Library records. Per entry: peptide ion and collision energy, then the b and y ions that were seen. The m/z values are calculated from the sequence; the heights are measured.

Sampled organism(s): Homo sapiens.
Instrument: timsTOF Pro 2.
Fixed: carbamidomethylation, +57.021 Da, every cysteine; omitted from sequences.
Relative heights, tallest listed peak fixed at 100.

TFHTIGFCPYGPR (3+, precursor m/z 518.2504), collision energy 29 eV
272.17, 31 y2
295.16, 29 y5++
329.19, 21 y3
375.17, 42 y6++
386.18, 23 b3
487.23, 30 b4
492.26, 68 y4
584.28, 53 y10++
589.31, 100 y5
600.31, 19 b5
657.34, 46 b6
689.82, 23 b12++
726.35, 19 y12++
749.34, 25 y6
804.40, 30 b7
964.43, 22 b8

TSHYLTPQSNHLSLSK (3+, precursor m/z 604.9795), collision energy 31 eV
434.26, 55 y4
489.21, 78 b4
555.80, 57 y10++
602.29, 75 b5
662.86, 69 y12++
684.40, 100 y6
690.34, 59 b12++
703.34, 47 b6
744.40, 70 y13++
798.45, 61 y7
800.39, 41 b7
885.48, 66 y8
1013.54, 43 y9

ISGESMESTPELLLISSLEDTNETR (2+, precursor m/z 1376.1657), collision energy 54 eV
474.22, 86 b5
864.37, 100 y7
922.38, 80 b9
1261.56, 48 b12
1377.69, 74 y12

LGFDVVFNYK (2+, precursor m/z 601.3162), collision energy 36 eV
310.18, 25 y2
424.22, 41 y3
433.21, 19 b4
571.29, 100 y4
631.34, 42 b6
670.36, 53 y5
769.42, 71 y6
884.45, 58 y7
1031.52, 21 y8
1088.54, 62 y9

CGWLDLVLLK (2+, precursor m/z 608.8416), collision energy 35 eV
218.06, 28 b2
260.20, 36 y2
373.28, 36 y3
404.14, 73 b3
472.35, 100 y4
517.22, 9 b4
585.43, 13 y5
632.25, 22 b5
700.46, 66 y6
745.33, 11 b6
813.54, 37 y7
844.40, 32 b7
957.49, 28 b8
999.62, 39 y8
1056.65, 22 y9

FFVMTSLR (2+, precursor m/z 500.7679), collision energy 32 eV
288.20, 5 y2
295.14, 5 b2
375.24, 7 y3
394.21, 6 b3
476.28, 15 y4
607.32, 87 y5
706.39, 100 y6
853.46, 23 y7

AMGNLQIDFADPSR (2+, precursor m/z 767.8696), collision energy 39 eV
260.11, 12 b3
262.15, 8 y2
359.20, 57 y3
374.15, 11 b4
474.23, 23 y4
487.23, 17 b5
545.27, 22 y5
615.29, 27 b6
692.34, 32 y6
728.38, 18 b7
807.36, 97 y7
843.40, 8 b8
920.45, 100 y8
990.47, 12 b9
1048.51, 38 y9
1061.51, 6 b10
1161.59, 15 y10
1176.54, 14 b11
1275.63, 7 y11
1332.65, 12 y12

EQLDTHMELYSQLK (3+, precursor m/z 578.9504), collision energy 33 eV
260.20, 30 y2
371.19, 46 b3
388.26, 11 y3
475.29, 41 y4
574.79, 39 y9++
625.32, 20 y10++
638.35, 72 y5
682.83, 55 y11++
739.37, 40 y12++
751.43, 100 y6
794.87, 48 b13++
880.48, 45 y7
1011.52, 49 y8
1148.58, 32 y9

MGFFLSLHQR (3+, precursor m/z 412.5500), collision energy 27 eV
303.18, 80 y2
377.22, 83 y6++
440.24, 65 y3
467.24, 83 b8++
553.32, 100 y4
596.29, 9 b5
640.35, 62 y5
753.44, 100 y6

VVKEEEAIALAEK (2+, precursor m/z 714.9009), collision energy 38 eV
327.24, 60 b3
347.19, 83 y3
456.28, 29 b4
531.31, 100 y5
585.32, 39 b5
644.40, 55 y6
714.37, 71 b6
715.43, 28 y7
785.40, 32 b7
844.48, 51 y8
898.49, 25 b8
969.53, 38 b9
973.52, 32 y9
1082.61, 40 b10
1102.56, 58 y10
1153.65, 39 b11
1230.66, 39 y11
1282.69, 26 b12